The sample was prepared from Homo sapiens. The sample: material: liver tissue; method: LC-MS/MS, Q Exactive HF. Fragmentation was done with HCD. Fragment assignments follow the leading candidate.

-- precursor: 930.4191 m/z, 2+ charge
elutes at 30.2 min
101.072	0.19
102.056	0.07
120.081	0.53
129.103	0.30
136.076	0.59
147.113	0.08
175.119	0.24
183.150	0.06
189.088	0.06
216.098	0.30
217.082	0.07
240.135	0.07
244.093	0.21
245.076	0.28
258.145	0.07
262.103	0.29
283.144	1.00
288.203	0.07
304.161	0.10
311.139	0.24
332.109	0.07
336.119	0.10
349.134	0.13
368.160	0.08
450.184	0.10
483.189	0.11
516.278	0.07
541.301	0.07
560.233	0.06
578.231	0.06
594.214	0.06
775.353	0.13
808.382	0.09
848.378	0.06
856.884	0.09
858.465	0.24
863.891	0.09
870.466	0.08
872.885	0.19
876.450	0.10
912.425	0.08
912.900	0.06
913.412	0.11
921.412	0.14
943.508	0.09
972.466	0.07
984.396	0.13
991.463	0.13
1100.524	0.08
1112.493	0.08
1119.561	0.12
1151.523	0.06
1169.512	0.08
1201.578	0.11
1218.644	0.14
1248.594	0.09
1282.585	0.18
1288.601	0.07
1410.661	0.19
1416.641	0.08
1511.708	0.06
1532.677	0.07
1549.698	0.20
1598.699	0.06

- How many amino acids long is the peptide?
  Number of residues: 16.

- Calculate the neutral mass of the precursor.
  Multiplying (m/z − 1.00728) by 2 gives a neutral mass of 1858.824 Da.

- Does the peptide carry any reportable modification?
  None to report.

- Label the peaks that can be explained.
  101.072 → immonium Q
102.056 → immonium E
120.081 → immonium F
136.076 → immonium Y
189.088 → internal TS
216.098 → internal SQ
240.135 → internal EK-H2O
244.093 → y2-H2O
245.076 → y2-NH3
258.145 → internal EK
262.103 → y2
283.144 → a2
311.139 → b2
332.109 → y3-NH3
336.119 → internal YGD
349.134 → y3
368.160 → b3
450.184 → y4
483.189 → b4
560.233 → y5-H2O
594.214 → b5-H2O
775.353 → y14++
848.378 → y15-NH3++
856.884 → y15++
863.891 → b15++
876.450 → y8
921.412 → prec-H2O++
984.396 → b8
991.463 → y9
1112.493 → b9
1119.561 → y10
1169.512 → b10
1248.594 → y11
1282.585 → b11
1410.661 → b12
1511.708 → b13
1532.677 → y14-NH3
1549.698 → y14

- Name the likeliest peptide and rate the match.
  * FYGDEEKDKGLQTSQD: 99%